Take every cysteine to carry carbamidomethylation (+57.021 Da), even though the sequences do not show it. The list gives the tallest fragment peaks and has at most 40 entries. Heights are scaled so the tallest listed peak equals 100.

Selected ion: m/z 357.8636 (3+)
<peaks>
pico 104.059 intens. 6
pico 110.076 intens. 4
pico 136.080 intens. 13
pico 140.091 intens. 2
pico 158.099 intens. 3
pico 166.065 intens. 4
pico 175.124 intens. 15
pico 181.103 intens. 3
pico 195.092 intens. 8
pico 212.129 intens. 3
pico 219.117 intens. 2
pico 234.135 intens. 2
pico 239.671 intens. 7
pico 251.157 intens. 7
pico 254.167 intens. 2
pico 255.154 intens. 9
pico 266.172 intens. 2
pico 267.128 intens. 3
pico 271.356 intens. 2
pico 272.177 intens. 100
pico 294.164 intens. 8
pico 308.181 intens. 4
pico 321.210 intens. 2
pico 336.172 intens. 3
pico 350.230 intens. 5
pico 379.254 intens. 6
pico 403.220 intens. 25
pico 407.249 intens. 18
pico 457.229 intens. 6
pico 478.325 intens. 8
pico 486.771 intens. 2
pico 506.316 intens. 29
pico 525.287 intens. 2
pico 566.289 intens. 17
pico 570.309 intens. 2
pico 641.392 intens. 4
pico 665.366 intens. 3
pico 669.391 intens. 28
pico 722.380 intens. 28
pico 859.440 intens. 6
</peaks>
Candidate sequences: {"VIHGVYMPR": 0.95}
Modified residues: none
Formula: C49H78N14O11S
Error: -0.5 ppm
Share of listed intensity explained: 22%
Bond coverage: 4 of 8
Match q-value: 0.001
Protein's organism: Bos taurus
Interpreted peaks:
b5 506.316
y6 722.380
y3 403.220
y7 859.440

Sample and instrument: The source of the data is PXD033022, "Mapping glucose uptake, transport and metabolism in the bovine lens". Biological source: Bos taurus. Digest: trypsin. The peptides were measured on TripleTOF 5600.